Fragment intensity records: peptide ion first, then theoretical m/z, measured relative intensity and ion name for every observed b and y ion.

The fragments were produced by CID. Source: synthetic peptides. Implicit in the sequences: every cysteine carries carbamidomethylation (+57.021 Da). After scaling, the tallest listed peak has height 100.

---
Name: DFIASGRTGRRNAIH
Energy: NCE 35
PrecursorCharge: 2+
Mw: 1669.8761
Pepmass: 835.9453
ms2:
  454.241: 3  # y4
  531.278: 1  # b10^2
  540.810: 3  # y9^2
  569.321: 3  # y10^2
  591.277: 3  # b6
  609.329: 4  # b11^2
  610.342: 7  # y5
  612.837: 1  # y11^2
  648.356: 3  # y12^2
  666.350: 6  # b12^2
  701.869: 11  # b13^2
  704.898: 4  # y13^2
  747.378: 7  # b7
  758.411: 54  # b14^2
  766.443: 7  # y6
  778.432: 100  # y14^2
  823.465: 3  # y7
  905.448: 1  # b9
  924.512: 3  # y8
  1061.549: 4  # b10

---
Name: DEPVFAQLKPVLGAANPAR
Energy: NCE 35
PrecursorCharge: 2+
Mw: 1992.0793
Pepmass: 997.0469
ms2:
  343.209: 2  # y3
  441.198: 2  # b4
  457.252: 1  # y4
  528.289: 2  # y5
  588.266: 4  # b5
  599.326: 2  # y6
  656.347: 13  # y7
  659.304: 6  # b6
  667.899: 1  # y13^2
  703.417: 3  # y14^2
  768.925: 2  # b15^2
  769.432: 7  # y8
  776.952: 9  # y15^2
  787.362: 5  # b7
  868.500: 3  # y9
  875.012: 51  # y17^2
  900.446: 13  # b8
  939.533: 34  # y18^2
  965.553: 100  # y10
  1093.648: 35  # y11
  1206.732: 17  # y12
  1224.662: 2  # b11
  1334.790: 13  # y13
  1337.746: 2  # b12
  1405.827: 10  # y14
  1536.842: 1  # b15
  1552.896: 4  # y15
  1650.885: 2  # b16
  1651.964: 2  # y16
  1818.975: 1  # b18

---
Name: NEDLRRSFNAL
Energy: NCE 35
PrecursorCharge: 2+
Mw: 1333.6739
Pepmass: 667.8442
ms2:
  244.093: 3  # b2
  359.120: 2  # b3
  392.707: 3  # b6^2
  432.246: 14  # y7^2
  436.223: 3  # b7^2
  472.204: 2  # b4
  488.788: 100  # y8^2
  509.757: 3  # b8^2
  546.301: 34  # y9^2
  566.778: 9  # b9^2
  602.297: 20  # b10^2
  610.823: 63  # y10^2
  628.305: 3  # b5
  707.383: 5  # y6
  784.406: 2  # b6

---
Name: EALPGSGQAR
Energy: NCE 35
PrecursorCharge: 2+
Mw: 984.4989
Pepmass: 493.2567
ms2:
  175.119: 4  # y1
  201.087: 14  # b2
  246.156: 6  # y2
  288.148: 2  # y6^2
  314.171: 20  # b3
  336.675: 100  # y7^2
  374.215: 1  # y3
  393.217: 15  # y8^2
  428.735: 2  # y9^2
  431.236: 8  # y4
  468.245: 2  # b5
  518.268: 3  # y5
  555.277: 2  # b6
  575.290: 5  # y6
  672.342: 81  # y7
  740.357: 1  # b8
  785.426: 3  # y8
  811.394: 1  # b9

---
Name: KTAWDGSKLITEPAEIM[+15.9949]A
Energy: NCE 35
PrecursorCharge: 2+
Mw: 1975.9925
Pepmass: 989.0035
ms2:
  350.174: 7  # y3
  479.217: 2  # y4
  487.266: 3  # b4
  494.267: 5  # b9^2
  602.293: 30  # b5
  647.307: 100  # y6
  659.315: 1  # b6
  665.854: 1  # b12^2
  714.380: 2  # b13^2
  746.347: 5  # b7
  749.899: 4  # b14^2
  776.349: 9  # y7
  814.420: 22  # b15^2
  870.962: 62  # b16^2
  874.442: 13  # b8
  877.397: 18  # y8
  924.956: 1  # y17^2
  944.480: 40  # b17^2
  1100.610: 48  # b10
  1103.565: 7  # y10
  1201.658: 21  # b11
  1231.660: 4  # y11
  1318.692: 2  # y12
  1330.700: 96  # b12
  1375.714: 24  # y13
  1427.753: 2  # b13
  1490.741: 4  # y14
  1498.790: 6  # b14
  1627.833: 12  # b15
  1676.820: 2  # y15
  1740.917: 5  # b16
  1747.857: 1  # y16

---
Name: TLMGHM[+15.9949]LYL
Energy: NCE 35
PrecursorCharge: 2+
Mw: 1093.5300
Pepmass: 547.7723
ms2:
  215.139: 13  # b2
  270.634: 1  # b5^2
  295.165: 29  # y2
  346.180: 3  # b3
  375.186: 1  # y6^2
  400.693: 7  # b7^2
  403.201: 2  # b4
  408.249: 4  # y3
  440.706: 23  # y7^2
  482.225: 100  # b8^2
  497.248: 3  # y8^2
  540.260: 2  # b5
  687.295: 3  # b6
  692.344: 2  # y5
  749.365: 17  # y6
  800.379: 54  # b7
  880.406: 45  # y7
  963.443: 43  # b8

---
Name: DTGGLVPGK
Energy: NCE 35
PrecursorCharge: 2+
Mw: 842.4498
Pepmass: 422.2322
ms2:
  147.113: 6  # y1
  200.631: 4  # y4^2
  204.134: 2  # y2
  217.082: 26  # b2
  274.103: 1  # b3
  301.187: 100  # y3
  314.195: 2  # y7^2
  331.125: 5  # b4
  364.719: 3  # y8^2
  400.255: 32  # y4
  444.209: 21  # b5
  513.340: 6  # y5
  543.277: 69  # b6
  570.361: 9  # y6
  627.382: 75  # y7
  640.330: 2  # b7
  697.352: 1  # b8

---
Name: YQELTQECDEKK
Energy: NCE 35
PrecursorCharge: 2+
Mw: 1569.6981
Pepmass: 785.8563
ms2:
  275.208: 25  # y2
  292.129: 35  # b2
  404.250: 14  # y3
  421.172: 34  # b3
  519.277: 11  # y4
  534.256: 12  # b4
  575.774: 5  # y9^2
  635.304: 6  # b5
  640.295: 36  # y10^2
  679.308: 30  # y5
  704.325: 12  # y11^2
  712.804: 2  # b11^2
  763.362: 9  # b6
  808.351: 34  # y6
  892.405: 10  # b7
  936.409: 32  # y7
  1037.457: 100  # y8
  1052.435: 3  # b8
  1150.541: 52  # y9
  1167.462: 11  # b9
  1279.583: 70  # y10
  1296.505: 11  # b10
  1407.642: 2  # y11
  1424.600: 6  # b11

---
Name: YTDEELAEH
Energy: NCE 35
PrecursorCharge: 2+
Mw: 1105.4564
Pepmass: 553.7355
ms2:
  265.118: 23  # b2
  285.119: 3  # y2
  356.156: 18  # y3
  380.145: 6  # b3
  421.680: 3  # y7^2
  469.241: 18  # y4
  472.204: 15  # y8^2
  509.188: 15  # b4
  598.283: 16  # y5
  638.230: 7  # b5
  727.326: 14  # y6
  751.314: 9  # b6
  822.352: 3  # b7
  842.353: 100  # y7
  943.400: 14  # y8
  951.394: 3  # b8

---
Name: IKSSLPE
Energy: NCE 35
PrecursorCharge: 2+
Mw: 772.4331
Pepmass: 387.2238
ms2:
  148.060: 3  # y1
  242.186: 16  # b2
  245.113: 100  # y2
  313.697: 7  # b6^2
  330.682: 1  # y6^2
  358.197: 5  # y3
  416.250: 4  # b4
  445.229: 2  # y4
  529.334: 65  # b5
  532.261: 17  # y5
  626.387: 5  # b6
  660.356: 15  # y6

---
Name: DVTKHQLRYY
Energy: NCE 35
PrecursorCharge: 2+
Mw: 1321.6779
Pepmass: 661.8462
ms2:
  215.103: 2  # b2
  316.150: 4  # b3
  345.145: 2  # y2
  440.227: 17  # y6^2
  444.245: 2  # b4
  489.778: 19  # b8^2
  501.246: 12  # y3
  504.275: 9  # y7^2
  554.799: 30  # y8^2
  571.309: 21  # b9^2
  581.304: 2  # b5
  604.333: 30  # y9^2
  614.330: 17  # y4
  709.363: 6  # b6
  742.388: 32  # y5
  822.447: 7  # b7
  879.447: 100  # y6
  978.548: 3  # b8
  1007.542: 6  # y7
  1108.590: 4  # y8

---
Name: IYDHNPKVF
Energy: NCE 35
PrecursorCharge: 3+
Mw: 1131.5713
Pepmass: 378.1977
ms2:
  166.086: 9  # y1
  245.655: 3  # y4^2
  265.155: 6  # y2
  277.155: 9  # b2
  302.676: 7  # y5^2
  322.145: 14  # b5^2
  371.206: 7  # y6^2
  428.719: 73  # y7^2
  434.719: 4  # b7^2
  484.253: 8  # b8^2
  490.302: 12  # y4
  510.251: 100  # y8^2
  529.241: 3  # b4
  604.345: 3  # y5